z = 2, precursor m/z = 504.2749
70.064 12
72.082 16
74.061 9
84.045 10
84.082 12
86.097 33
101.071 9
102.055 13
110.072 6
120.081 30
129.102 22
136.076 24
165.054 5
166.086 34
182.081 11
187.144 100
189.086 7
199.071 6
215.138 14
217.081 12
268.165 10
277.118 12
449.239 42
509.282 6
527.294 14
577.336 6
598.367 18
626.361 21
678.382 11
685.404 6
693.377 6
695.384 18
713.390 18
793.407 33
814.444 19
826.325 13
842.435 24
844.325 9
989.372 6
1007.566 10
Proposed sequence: TLDTKPGLY
Probability: 99%
Runners-up: n/a
PTMs: none
Mass error: +1.7 ppm
Matched intensity: 53%
Backbone bonds with an ion: 6 of 8
Order taken from the database: T1-L2, P6-G7
Interpreted peaks: 182.08 -> y1, 449.24 -> y4, 577.34 -> y5, 678.38 -> y6, 793.41 -> y7, 215.14 -> b2, 713.39 -> b7, 74.06 -> a1, 187.14 -> a2, 189.09 -> internal DT-CO, 199.07 -> internal DT-H2O, 217.08 -> internal DT, 268.17 -> internal PGL, 70.06 -> P immonium, 84.08 -> K-NH3 immonium, 86.10 -> L/I immonium, 136.08 -> Y immonium

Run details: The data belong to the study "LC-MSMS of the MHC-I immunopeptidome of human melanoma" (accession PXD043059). The specimen is from Homo sapiens. The analysis was done without digesting the sample with a protease. The experiment used orbitrap as its mass spectrometer.